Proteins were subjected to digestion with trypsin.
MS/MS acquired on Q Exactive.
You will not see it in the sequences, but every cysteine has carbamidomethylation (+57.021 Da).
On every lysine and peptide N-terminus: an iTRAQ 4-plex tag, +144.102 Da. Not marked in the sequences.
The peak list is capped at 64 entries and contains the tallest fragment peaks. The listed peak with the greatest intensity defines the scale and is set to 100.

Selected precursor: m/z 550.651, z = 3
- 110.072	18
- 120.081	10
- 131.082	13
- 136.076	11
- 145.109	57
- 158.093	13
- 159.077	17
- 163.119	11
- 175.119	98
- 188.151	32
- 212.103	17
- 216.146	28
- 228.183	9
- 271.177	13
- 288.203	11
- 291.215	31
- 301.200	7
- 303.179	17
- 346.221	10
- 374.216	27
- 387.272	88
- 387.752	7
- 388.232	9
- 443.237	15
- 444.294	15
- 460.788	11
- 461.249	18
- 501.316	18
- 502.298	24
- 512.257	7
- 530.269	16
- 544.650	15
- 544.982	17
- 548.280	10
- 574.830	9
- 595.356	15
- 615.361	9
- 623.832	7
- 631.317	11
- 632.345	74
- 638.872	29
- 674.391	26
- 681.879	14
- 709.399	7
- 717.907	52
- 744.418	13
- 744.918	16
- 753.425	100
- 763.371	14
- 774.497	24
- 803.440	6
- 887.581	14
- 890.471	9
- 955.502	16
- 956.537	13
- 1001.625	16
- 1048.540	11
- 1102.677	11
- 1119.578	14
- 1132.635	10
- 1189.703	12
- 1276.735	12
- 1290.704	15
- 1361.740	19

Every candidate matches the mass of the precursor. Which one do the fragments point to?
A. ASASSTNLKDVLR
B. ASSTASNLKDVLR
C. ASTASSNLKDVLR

The answer is A, ASASSTNLKDVLR.

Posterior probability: 0.99
Explained peaks: 175.12 = y1; 387.27 = y3; 632.35 = b10(2+); 145.11 = intact tag; 717.91 = y12(2+); 188.15 = a1; 638.87 = y10(2+); 216.15 = b1; 374.22 = b3; 674.39 = y11(2+); 502.30 = y4; 774.50 = y5; 461.25 = b4; 501.32 = y7(2+); 303.18 = b2; 544.98 = parent-NH3(3+); 159.08 = int. SA; 530.27 = b5-H2O; 1001.63 = y7; 544.65 = parent-H2O(3+); 595.36 = y9(2+); 443.24 = b4-H2O; 444.29 = y6(2+); 763.37 = b7; 887.58 = y6; 681.88 = b11(2+); 131.08 = int. SA-CO; 158.09 = y1-NH3; 271.18 = y2-NH3; 1189.70 = y9; 1276.74 = y10; 631.32 = b6-H2O; 1102.68 = y8; 288.20 = y2; 346.22 = a3; 548.28 = b5; 615.36 = int. NLKD; 388.23 = int. KD; 574.83 = b9(2+); 387.75 = y5(2+); 623.83 = b10-NH3(2+); 709.40 = y12-NH3(2+)